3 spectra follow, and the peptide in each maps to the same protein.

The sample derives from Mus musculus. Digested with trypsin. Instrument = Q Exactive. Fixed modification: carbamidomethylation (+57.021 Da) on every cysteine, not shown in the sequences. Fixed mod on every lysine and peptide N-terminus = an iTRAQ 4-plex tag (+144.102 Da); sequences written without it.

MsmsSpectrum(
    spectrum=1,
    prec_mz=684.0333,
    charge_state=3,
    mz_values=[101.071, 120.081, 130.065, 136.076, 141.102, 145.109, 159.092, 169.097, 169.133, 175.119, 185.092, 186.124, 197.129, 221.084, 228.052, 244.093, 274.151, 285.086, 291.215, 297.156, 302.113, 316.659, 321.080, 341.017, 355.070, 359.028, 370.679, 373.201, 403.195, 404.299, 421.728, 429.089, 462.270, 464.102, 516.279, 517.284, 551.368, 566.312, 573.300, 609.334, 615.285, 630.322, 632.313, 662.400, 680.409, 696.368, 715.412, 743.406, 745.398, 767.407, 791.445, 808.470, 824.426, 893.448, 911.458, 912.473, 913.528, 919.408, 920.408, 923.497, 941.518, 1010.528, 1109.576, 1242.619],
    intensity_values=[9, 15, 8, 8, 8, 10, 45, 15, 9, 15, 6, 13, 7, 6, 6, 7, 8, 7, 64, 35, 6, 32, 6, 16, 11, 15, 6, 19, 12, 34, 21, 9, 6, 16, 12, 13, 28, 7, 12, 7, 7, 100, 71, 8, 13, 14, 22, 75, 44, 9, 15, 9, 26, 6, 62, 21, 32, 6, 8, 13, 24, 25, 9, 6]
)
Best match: RTDDIPVWDQEFLK, probability 99%
Fragment ions:
| m/z | ion |
|---|---|
| 101.07 | Q immonium |
| 120.08 | F immonium |
| 145.11 | tag ion |
| 159.09 | W immonium |
| 169.13 | internal PV-CO |
| 197.13 | internal PV |
| 244.09 | internal DQ |
| 291.22 | y1 |
| 302.11 | internal WD |
| 316.66 | b4 2+ |
| 373.20 | b5 2+ |
| 404.30 | y2 |
| 421.73 | b6 2+ |
| 517.28 | b3 |
| 551.37 | y3 |
| 615.29 | b4-NH3 |
| 632.31 | b4 |
| 662.40 | y4-H2O |
| 680.41 | y4 |
| 745.40 | b5 |
| 767.41 | y11 2+ |
| 791.45 | y5-NH3 |
| 808.47 | y5 |
| 913.53 | a7 |
| 923.50 | y6 |
| 941.52 | b7 |
| 1109.58 | y7 |
| 1242.62 | b9 |

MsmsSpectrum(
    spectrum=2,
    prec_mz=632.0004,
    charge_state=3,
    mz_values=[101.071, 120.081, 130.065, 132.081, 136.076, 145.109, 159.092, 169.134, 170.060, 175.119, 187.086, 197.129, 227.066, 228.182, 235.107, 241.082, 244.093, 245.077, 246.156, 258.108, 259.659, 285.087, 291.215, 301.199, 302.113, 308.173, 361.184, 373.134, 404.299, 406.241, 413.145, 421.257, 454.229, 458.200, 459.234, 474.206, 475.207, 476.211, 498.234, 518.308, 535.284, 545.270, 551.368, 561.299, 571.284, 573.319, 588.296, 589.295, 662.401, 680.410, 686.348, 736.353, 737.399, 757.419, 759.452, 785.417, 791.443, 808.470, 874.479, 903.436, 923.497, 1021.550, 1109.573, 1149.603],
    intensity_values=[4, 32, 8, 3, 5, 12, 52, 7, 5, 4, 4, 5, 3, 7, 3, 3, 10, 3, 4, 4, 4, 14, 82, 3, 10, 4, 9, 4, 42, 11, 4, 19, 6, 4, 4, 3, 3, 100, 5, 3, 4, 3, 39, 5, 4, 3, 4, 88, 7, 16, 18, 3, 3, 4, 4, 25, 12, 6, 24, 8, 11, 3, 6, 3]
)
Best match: TDDIPVWDQEFLK, probability 99%
Fragment ions:
| m/z | ion |
|---|---|
| 101.07 | Q immonium |
| 120.08 | F immonium |
| 145.11 | tag ion |
| 159.09 | W immonium |
| 169.13 | internal PV-CO |
| 197.13 | internal PV |
| 244.09 | internal DQ |
| 246.16 | b1 |
| 258.11 | internal QE |
| 291.22 | y1 |
| 302.11 | internal WD |
| 361.18 | b2 |
| 373.13 | internal DQE |
| 404.30 | y2 |
| 458.20 | b3-H2O |
| 476.21 | b3 |
| 498.23 | internal PVWD |
| 551.37 | y3 |
| 561.30 | a4 |
| 571.28 | b4-H2O |
| 589.30 | b4 |
| 662.40 | y4-H2O |
| 680.41 | y4 |
| 686.35 | b5 |
| 757.42 | a6 |
| 785.42 | b6 |
| 791.44 | y5-NH3 |
| 808.47 | y5 |
| 923.50 | y6 |
| 1109.57 | y7 |

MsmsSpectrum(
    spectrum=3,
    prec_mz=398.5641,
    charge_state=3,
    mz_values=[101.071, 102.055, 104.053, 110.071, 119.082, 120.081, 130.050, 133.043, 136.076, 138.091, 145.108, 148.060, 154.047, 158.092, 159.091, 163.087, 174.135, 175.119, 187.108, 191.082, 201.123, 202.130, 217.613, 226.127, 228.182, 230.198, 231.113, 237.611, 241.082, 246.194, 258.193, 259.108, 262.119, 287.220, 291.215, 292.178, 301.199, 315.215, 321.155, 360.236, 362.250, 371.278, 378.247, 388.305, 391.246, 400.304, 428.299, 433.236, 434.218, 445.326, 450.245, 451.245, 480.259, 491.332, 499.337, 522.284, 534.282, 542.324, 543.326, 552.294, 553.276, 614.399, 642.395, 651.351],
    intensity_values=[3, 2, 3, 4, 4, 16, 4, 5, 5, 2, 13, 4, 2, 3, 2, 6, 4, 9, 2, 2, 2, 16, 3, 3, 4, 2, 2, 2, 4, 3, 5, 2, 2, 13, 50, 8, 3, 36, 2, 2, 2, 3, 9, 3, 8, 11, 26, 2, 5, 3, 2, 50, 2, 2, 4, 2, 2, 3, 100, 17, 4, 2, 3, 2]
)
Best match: GLLDVTCK, probability 99%
Fragment ions:
| m/z | ion |
|---|---|
| 133.04 | C(cam) immonium |
| 145.11 | tag ion |
| 174.14 | a1 |
| 201.12 | internal VT |
| 202.13 | b1 |
| 217.61 | y2-NH3 2+ |
| 226.13 | y2 2+ |
| 287.22 | a2 |
| 291.22 | y1 |
| 315.22 | b2 |
| 400.30 | a3 |
| 428.30 | b3 |
| 433.24 | y2-H2O |
| 434.22 | y2-NH3 |
| 451.25 | y2 |
| 534.28 | y3-H2O |
| 543.33 | b4 |
| 552.29 | y3 |
| 614.40 | a5 |
| 642.40 | b5 |

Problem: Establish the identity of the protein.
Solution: S-phase kinase-associated protein 1 (Skp1, Q9WTX5).

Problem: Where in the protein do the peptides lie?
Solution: RTDDIPVWDQEFLK (81-94), TDDIPVWDQEFLK (82-94), GLLDVTCK (114-121).

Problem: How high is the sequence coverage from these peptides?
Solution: In residues: 22 of 163, or 13%.